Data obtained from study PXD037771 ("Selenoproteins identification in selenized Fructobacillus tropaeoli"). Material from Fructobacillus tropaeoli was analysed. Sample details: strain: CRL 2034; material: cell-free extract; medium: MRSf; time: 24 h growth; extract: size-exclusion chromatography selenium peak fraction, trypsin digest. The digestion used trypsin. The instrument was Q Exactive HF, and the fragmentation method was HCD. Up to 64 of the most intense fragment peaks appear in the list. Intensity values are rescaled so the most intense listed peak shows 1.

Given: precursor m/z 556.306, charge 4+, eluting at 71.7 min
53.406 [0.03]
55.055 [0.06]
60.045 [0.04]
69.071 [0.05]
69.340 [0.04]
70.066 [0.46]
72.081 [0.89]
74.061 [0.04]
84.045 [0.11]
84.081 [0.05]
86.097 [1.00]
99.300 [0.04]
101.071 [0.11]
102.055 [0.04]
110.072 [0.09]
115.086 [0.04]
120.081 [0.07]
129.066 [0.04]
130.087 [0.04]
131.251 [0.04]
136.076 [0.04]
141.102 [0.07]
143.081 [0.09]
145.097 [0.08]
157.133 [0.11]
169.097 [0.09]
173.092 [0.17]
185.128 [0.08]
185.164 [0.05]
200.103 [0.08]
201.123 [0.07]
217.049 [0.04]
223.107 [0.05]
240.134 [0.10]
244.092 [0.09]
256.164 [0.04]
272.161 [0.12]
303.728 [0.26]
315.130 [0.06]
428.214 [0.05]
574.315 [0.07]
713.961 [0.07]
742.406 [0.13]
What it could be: {"TAVIEGLAQAIAAGDVPAAIQDK": "60%"}
Identified fragments: imm P = 70.07, imm V = 72.08, y1++ = 74.06, imm E-H2O = 84.05, imm K-NH3 = 84.08, imm L/I = 86.10, imm Q = 101.07, imm E = 102.06, int(AA-CO) = 115.09, int(AG) = 129.07, y1-NH3+ = 130.09, int(PA-CO) = 141.10, int(AA) = 143.08, a2+ = 145.10, int(LA-CO) = 157.13, int(PA) = 169.10, b2+ = 173.09, int(LA) = 185.13, int(AQ) = 200.10, int(PAA) = 240.13, int(QD) = 244.09, int(AIA) = 256.16, b3+ = 272.16, int(AAGD) = 315.13, int(AIQD) = 428.21, y5+ = 574.32, y7+ = 742.41